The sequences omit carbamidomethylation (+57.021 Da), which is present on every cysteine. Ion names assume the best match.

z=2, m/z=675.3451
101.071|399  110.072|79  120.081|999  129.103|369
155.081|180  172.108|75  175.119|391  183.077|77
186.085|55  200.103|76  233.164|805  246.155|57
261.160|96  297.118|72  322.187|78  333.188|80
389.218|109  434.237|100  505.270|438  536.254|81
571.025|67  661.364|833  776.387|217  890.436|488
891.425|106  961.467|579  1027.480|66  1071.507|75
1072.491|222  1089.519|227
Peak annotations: y1+ +R = 175.119 | y2+ +A = 246.155 | y3+ +S = 333.188 | y4+ +T = 434.237 | y5+ +A = 505.270 | y7+ +GV = 661.364 | y8+ +D = 776.387 | y9+ +N = 890.436 | y10+ +A = 961.467 | y11+ +Q = 1089.519 | b2+ +FI = 261.160 | b3+ +Q = 389.218 | y11-H2O+ = 1071.507 | y11-NH3+ = 1072.491 | y11-H2O++ = 536.254 | a2+ = 233.164 | internal QA-CO = 172.108 | internal AN = 186.085 | internal QA = 200.103 | imm. Q = 101.071 | imm. F = 120.081
Hits: {"FIQANDGVATSAR": "secure, 99%"}
Theoretical neutral mass: 1348.6735 Da; Order not fixed by the main ion series: F1-I2, G7-V8

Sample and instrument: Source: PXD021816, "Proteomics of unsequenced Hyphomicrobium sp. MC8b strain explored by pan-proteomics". Species: Hyphomicrobium sp. MC8b. Conditions of this sample: strain: MC8b; material: cells; medium: mineral minimal medium; time: exponential phase; genome: PRJEB40967. Protein cleavage by trypsin. The peptides were measured on Q Exactive HF.